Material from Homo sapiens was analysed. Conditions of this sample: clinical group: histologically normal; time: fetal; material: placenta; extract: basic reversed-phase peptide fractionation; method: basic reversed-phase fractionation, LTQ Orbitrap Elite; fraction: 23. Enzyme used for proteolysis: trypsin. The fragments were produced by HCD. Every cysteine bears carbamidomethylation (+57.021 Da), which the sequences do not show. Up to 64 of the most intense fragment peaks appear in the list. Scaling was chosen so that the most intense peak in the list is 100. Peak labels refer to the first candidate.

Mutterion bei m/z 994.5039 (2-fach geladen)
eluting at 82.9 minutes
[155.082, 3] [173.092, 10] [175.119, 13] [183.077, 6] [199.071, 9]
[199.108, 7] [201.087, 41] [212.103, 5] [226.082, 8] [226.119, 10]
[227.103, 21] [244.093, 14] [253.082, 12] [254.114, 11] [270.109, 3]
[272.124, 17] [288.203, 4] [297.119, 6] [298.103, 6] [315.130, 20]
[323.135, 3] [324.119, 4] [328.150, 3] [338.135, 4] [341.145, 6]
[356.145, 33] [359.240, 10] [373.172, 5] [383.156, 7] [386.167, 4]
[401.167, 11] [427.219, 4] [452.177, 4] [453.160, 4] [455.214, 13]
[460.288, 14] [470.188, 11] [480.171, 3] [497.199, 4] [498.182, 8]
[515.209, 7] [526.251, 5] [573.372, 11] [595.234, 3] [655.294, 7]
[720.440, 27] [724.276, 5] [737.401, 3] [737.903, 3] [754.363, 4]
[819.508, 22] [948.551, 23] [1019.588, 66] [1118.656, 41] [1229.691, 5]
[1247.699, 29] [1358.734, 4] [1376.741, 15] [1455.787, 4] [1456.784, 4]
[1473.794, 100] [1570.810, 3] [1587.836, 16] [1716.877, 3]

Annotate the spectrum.
- y1, 175.119
- y2, 288.203
- y3, 359.240
- y4, 460.288
- y5, 573.372
- y6, 720.440
- y7, 819.508
- y8, 948.551
- y9, 1019.588
- y10, 1118.656
- y11, 1247.699
- y12, 1376.741
- y13, 1473.794
- y13^2, 737.401
- y14, 1587.836
- y15, 1716.877
- b2, 201.087
- b3, 272.124
- b4, 401.167
- b5, 515.209
- y11-H2O, 1229.691
- y12-H2O, 1358.734
- y13-H2O, 1455.787
- y14-NH3, 1570.810
- b2-H2O, 183.077
- b3-H2O, 254.114
- b4-H2O, 383.156
- b5-H2O, 497.199
- b5-NH3, 498.182
- b6-NH3, 595.234
- b7-NH3, 724.276
- a2, 173.092
- a4, 373.172
- PE-CO internal, 199.108
- NP internal, 212.103
- PE internal, 227.103
- Q(deam)N internal, 244.093
- AQ(deam)N internal, 315.130
- PEE-H2O internal, 338.135
- Q(deam)NP internal, 341.145
- PEE internal, 356.145
- AAQ(deam)N internal, 386.167
- PEEV internal, 455.214
- Q(deam)NPE internal, 470.188
- PEEVA internal, 526.251
- PEEVAE internal, 655.294
- y13^2 M+1, 737.903
- y13-H2O M+1, 1456.784

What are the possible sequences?
EAAQ(deam)NPEEVAEVFLTALR - almost certain

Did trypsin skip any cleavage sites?
None were missed.

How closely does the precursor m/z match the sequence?
The calculated m/z is 994.5022, so the error is +1.7 ppm.

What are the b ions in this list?
b2, b3, b4 and b5.